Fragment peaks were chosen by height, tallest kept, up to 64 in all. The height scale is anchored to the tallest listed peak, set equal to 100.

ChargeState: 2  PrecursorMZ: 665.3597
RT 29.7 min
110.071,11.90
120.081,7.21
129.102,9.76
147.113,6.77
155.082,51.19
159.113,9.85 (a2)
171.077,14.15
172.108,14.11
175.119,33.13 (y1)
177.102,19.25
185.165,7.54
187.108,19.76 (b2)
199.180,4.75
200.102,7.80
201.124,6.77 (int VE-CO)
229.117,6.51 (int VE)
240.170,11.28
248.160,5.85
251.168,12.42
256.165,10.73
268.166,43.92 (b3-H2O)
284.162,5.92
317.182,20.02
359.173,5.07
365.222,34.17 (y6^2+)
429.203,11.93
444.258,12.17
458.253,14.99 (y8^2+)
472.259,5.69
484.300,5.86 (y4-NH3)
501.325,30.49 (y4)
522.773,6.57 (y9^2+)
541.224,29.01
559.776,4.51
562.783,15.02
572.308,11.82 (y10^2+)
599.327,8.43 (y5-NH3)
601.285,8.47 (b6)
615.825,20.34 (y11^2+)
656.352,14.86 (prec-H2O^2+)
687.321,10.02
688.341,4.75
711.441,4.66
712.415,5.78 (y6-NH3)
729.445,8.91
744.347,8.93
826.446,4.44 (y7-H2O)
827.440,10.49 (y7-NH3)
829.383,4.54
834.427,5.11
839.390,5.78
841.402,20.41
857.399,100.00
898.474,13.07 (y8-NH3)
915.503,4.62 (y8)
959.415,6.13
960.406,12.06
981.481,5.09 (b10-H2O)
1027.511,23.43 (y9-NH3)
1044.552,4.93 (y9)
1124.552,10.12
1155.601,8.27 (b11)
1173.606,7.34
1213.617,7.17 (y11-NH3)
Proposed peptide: VSVEADIN[Deamidated]GLRR (secure)
Mods: deamidation on N8
Elemental formula: C55H96N18O20
Intensity explained: 41%
Bonds covered: 7 of 11
Neutral mass: 1328.705 Da
Residues whose order the peaks leave open: A5-D6, I7-N8, G9-R11

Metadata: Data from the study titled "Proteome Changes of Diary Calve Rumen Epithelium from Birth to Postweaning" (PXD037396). Sample organism: Bos taurus. Digestion was done with trypsin. The mass spectrometer used was Q Exactive HF, with HCD as the fragmentation method.